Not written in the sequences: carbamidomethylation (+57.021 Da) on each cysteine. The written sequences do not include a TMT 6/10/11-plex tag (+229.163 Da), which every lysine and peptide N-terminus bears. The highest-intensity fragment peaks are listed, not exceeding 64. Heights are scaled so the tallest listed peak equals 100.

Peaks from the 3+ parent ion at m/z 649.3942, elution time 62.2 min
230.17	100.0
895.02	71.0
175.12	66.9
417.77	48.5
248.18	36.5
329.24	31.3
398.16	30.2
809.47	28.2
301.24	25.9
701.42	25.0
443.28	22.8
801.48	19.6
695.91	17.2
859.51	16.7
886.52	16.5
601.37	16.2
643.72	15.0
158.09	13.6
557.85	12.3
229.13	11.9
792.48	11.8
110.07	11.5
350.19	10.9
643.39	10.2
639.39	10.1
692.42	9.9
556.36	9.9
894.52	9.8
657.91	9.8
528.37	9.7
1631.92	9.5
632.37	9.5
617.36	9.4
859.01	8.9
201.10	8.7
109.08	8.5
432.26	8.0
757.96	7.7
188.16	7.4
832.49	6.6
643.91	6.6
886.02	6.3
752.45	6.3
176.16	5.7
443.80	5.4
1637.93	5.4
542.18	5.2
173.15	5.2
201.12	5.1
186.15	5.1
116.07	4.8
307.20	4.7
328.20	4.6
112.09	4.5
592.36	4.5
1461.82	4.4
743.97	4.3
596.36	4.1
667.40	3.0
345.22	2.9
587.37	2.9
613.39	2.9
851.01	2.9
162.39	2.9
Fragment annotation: 175.12 -> y1 +R, 345.22 -> y3 +VA, 432.26 -> y4 +S, 632.37 -> y6 +SI, 832.49 -> y8 +SI, 667.40 -> y11^2 +GSK, 695.91 -> y12^2 +G, 752.45 -> y13^2 +L, 809.47 -> y14^2 +N, 329.24 -> b1 +V, 443.28 -> b2 +N, 556.36 -> b3 +L, 613.39 -> b4 +G, 557.85 -> b7^2 +GSK, 601.37 -> b8^2 +S, 657.91 -> b9^2 +I, 701.42 -> b10^2 +S, 757.96 -> b11^2 +I, 801.48 -> b12^2 +S, 851.01 -> b13^2 +V, 886.52 -> b14^2 +A, 158.09 -> y1-17, 229.13 -> y2-17, 328.20 -> y3-17, 596.36 -> b4-17, 592.36 -> b8-18^2, 692.42 -> b10-18^2, 792.48 -> b12-18^2, 301.24 -> a1, 528.37 -> a3, 643.39 -> p-18^3, 643.72 -> p-17^3, 201.12 -> SI internal, 112.09 -> imm(R-17), 230.17 -> intact tag
Top candidate: VNLGGSKSISISVAR
How sure: 99%
Modified residues: only the fixed ones | Molecular formula: C79[13C]8H154N22[15N]2O25 | Calculated monoisotopic mass: 1945.1726 Da | Mass error: -6.1 ppm | Matched intensity: 60% | Bonds covered: 12 of 14 | Protein match: Keratin, type II cytoskeletal 1 (KRT1, P04264) | Position in protein: 68-82 | Taxon: Homo sapiens

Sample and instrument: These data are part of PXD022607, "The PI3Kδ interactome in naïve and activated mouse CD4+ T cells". Sample organism: Mus musculus. Experimental condition: material: CD4+ T cell blasts; extract: streptavidin affinity purification; mixed: p110δ-AviTag vs control pull-down, unstimulated vs TCR-stimulated. The digest was prepared with trypsin. Mass spectrometer Q Exactive Plus, fragmentation HCD.